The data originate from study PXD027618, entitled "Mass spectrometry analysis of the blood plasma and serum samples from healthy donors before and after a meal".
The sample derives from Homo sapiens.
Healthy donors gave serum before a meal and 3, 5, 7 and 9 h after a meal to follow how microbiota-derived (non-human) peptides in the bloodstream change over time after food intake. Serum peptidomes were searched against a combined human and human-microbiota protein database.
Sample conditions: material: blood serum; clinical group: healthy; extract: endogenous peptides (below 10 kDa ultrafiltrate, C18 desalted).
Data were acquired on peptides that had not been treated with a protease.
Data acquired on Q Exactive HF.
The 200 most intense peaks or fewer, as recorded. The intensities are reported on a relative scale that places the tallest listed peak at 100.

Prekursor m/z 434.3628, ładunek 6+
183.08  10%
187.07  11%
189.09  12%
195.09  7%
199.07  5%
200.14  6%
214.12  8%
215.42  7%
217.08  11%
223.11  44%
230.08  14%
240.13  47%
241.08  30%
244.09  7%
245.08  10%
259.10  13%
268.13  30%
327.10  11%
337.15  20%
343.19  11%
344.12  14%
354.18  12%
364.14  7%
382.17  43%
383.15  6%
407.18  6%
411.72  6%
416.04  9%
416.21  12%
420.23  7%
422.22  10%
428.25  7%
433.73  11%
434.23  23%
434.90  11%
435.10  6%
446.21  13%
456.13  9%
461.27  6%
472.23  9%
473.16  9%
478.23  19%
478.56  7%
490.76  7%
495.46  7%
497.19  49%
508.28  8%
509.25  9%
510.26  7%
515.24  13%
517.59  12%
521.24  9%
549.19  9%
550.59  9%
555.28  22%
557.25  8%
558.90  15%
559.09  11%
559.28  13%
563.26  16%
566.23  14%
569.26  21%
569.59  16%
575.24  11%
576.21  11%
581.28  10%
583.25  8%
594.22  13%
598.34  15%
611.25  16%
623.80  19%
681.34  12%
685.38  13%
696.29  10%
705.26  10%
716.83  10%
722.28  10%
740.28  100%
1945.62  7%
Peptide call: SYKMADEAGSEADHEGTHSTKRGH
Posterior probability: 90%
Modifications: none
Formula: C105H161N35O41S
Theoretical neutral mass: 2600.1310 Da
Matched intensity: 24%
Cleavages seen: 11 of 23
From protein: Fibrinogen alpha chain (FGA, P02671)
Observed mass: 2600.133 Da
Order not shown by the fragments: S1-A5, E7-A8, G9-S10, A12-D13, G16-T17, T20-H24
Identified fragments: a2 = 223.11, y6++ = 343.19, y7++ = 411.72, y11+++ = 416.21, y13+++ = 478.23, y13+++ 13C = 478.56, y9++ = 490.76, y14+++ = 521.24, y10++ = 555.28, b5-H2O = 563.26, y16+++ = 569.26, y16+++ 13C = 569.59, b5 = 581.28, y5 = 598.34, y11++ = 623.80, y6 = 685.38, b6 = 696.29, y13++ = 716.83